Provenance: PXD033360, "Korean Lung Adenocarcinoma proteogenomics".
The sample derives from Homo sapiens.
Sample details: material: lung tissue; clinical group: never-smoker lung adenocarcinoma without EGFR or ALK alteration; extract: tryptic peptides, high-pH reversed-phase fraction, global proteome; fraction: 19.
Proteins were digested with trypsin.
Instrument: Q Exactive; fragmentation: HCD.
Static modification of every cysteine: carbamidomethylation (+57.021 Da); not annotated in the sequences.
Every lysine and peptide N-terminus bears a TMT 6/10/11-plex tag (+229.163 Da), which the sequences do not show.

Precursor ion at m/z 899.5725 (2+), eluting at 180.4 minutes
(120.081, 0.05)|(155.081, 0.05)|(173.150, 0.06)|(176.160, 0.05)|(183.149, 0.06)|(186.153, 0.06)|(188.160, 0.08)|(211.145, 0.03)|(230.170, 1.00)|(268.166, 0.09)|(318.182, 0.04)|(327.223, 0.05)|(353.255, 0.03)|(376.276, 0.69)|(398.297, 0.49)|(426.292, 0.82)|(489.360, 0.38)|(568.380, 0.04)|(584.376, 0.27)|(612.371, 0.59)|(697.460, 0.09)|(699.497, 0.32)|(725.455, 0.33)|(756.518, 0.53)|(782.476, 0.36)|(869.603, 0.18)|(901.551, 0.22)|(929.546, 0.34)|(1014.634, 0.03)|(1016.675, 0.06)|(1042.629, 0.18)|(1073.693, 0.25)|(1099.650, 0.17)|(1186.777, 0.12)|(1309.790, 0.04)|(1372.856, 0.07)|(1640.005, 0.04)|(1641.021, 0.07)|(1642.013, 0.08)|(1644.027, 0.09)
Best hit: PVWLGFLGPIIK, 0.99
Molecular formula: C85[13C]8H146N16[15N]2O17; Theoretical neutral mass: 1797.1322 Da; Error: -1.0 ppm; Bond coverage: 10 of 11; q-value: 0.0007; Taxon: Homo sapiens; Neutral mass: 1797.130 Da
Annotated peaks: 376.276: y1 +K, 489.360: y2 +I, 699.497: y4 +PI, 756.518: y5 +G, 869.603: y6 +L, 1016.675: y7 +F, 1073.693: y8 +G, 1186.777: y9 +L, 1372.856: y10 +W, 327.223: b1 +P, 426.292: b2 +V, 612.371: b3 +W, 725.455: b4 +L, 782.476: b5 +G, 929.546: b6 +F, 1042.629: b7 +L, 1099.650: b8 +G, 1309.790: b10 +PI, 398.297: a2, 584.376: a3, 697.460: a4, 901.551: a6, 1014.634: a7, 155.081: internal GP, 183.149: internal PI-28, 211.145: internal PI, 268.166: internal LGP, 318.182: internal LGF, 120.081: immonium F, 230.170: cleaved tag